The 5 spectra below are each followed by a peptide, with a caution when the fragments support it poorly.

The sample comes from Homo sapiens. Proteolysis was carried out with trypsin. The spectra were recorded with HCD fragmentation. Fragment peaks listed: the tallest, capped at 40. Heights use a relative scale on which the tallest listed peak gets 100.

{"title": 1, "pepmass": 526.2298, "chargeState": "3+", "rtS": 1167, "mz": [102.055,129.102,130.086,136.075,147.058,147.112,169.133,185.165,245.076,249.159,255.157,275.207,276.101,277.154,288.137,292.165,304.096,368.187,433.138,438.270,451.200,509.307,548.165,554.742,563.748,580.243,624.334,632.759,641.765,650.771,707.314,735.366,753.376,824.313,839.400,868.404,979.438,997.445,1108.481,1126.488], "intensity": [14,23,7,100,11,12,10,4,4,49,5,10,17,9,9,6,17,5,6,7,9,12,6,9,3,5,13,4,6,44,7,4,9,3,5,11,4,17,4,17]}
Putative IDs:
  (+43.01)-YLMEEDEDAYKK (confidence 99%)
Modified residues: carbamylation on the N-terminus
Monoisotopic mass: 1575.6763 Da
Backbone bonds with an ion: 9 of 11
Taxon: Homo sapiens
Fragment matches:
- imm. E, 102.06
- y1-18, 129.10
- y1-17, 130.09
- imm. Y, 136.08
- y1, 147.11
- internal ED, 245.08
- y4^2, 255.16
- y2, 275.21
- a2, 292.17
- y6-18^2, 368.19
- y3, 438.27
- b3, 451.20
- y4, 509.31
- y9-18^2, 554.74
- y9^2, 563.75
- b4, 580.24
- y5, 624.33
- y6-18, 735.37
- y6, 753.38
- b6, 824.31
- y7, 868.40
- y8-18, 979.44
- y8, 997.45
- y9-18, 1108.48
- y9, 1126.49

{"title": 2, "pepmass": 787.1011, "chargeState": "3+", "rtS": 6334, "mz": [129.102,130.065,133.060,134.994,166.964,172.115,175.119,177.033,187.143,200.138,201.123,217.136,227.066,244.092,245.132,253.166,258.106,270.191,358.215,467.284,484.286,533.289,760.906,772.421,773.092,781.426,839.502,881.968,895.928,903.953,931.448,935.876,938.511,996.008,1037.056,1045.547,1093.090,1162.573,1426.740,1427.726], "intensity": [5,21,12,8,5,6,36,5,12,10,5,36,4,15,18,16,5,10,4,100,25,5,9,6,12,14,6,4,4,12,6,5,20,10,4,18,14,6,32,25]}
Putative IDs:
  IRVDIIENQVMDFRTQLIR (confidence 90%)
Modified residues: none
Monoisotopic mass: 2358.2842 Da
Backbone bonds with an ion: 7 of 18
Taxon: Homo sapiens
Fragment matches:
- y1, 175.12
- internal EN, 244.09
- b2-17, 253.17
- b2, 270.19
- y7^2, 467.28
- b4, 484.29
- y12^2, 760.91
- prec-17^3, 781.43
- b7, 839.50
- y14^2, 881.97
- y15^2, 938.51
- y16^2, 996.01
- y17-17^2, 1037.06
- y17^2, 1045.55
- b18^2, 1093.09
- b12, 1426.74

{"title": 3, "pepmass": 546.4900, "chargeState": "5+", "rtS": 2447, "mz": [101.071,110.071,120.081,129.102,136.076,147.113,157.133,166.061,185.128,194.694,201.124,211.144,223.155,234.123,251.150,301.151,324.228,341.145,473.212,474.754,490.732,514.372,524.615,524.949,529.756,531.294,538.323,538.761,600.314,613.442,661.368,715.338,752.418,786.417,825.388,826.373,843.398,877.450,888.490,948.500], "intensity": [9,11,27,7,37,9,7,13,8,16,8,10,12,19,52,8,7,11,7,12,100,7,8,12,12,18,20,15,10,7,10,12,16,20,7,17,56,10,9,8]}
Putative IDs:
  PLLVDVDLQ(+0.98)YPQDAVLALTQNHHK (confidence 55%)
  PLLVDVDLQYPQDAVLALTQNHHK via the M+1 peak (confidence 35%)
Taxon: Homo sapiens
Fragment matches, assuming the first:
- imm. Q, 101.07
- imm. H, 110.07
- y1-18, 129.10
- imm. Y, 136.08
- y1, 147.11
- b2, 211.14
- b3, 324.23
- internal PQD, 341.15
- y8^2, 474.75
- y14^3, 524.62
- y14^3 isotope, 524.95
- y9^2, 531.29
- b5, 538.32
- b7, 752.42
- y14^2, 786.42
- y8, 948.50

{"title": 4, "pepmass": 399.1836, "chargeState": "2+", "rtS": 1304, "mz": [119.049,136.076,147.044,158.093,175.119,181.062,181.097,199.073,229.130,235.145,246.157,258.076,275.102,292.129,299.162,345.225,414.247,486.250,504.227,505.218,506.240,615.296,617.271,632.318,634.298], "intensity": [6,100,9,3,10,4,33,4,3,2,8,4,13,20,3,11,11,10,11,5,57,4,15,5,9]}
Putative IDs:
  YQ(+0.98)C(+57.02)VAR (confidence 98%)
Modified residues: deamidation on Q2 and carbamidomethylation on C3
Monoisotopic mass: 796.3538 Da
Backbone bonds with an ion: 4 of 5
Fragment matches:
- imm. Y, 136.08
- y1-17, 158.09
- y1, 175.12
- y2-17, 229.13
- y2, 246.16
- b2-18, 275.10
- y3, 345.23
- y5-17, 617.27
- y5, 634.30

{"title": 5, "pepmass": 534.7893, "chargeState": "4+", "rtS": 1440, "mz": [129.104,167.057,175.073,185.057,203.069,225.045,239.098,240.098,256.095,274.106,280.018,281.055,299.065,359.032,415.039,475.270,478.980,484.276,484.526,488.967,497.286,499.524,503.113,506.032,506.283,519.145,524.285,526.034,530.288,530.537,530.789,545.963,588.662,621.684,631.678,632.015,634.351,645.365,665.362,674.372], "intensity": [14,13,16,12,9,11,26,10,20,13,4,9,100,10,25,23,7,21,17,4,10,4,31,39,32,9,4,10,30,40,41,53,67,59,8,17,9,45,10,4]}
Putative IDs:
  DSAVKPDRAATPHHRPQPR (confidence 90%)
Modified residues: none
Monoisotopic mass: 2135.1097 Da
Backbone bonds with an ion: 8 of 18
Taxon: Homo sapiens
Fragment matches:
- a2, 175.07
- b2-18, 185.06
- b2, 203.07
- b3-18, 256.10
- b3, 274.11
- y12^3, 475.27
- y17^4, 484.28
- y17^4 isotope, 484.53
- y4, 497.29
- y18^4, 506.03
- y18^4 isotope, 506.28
- prec-18^4, 530.29
- prec-17^4, 530.54
- prec-17^4 isotope, 530.79
- y14^3, 545.96
- y15^3, 588.66
- y16^3, 621.68
- y11^2, 634.35
- y17^3, 645.37
- y18^3, 674.37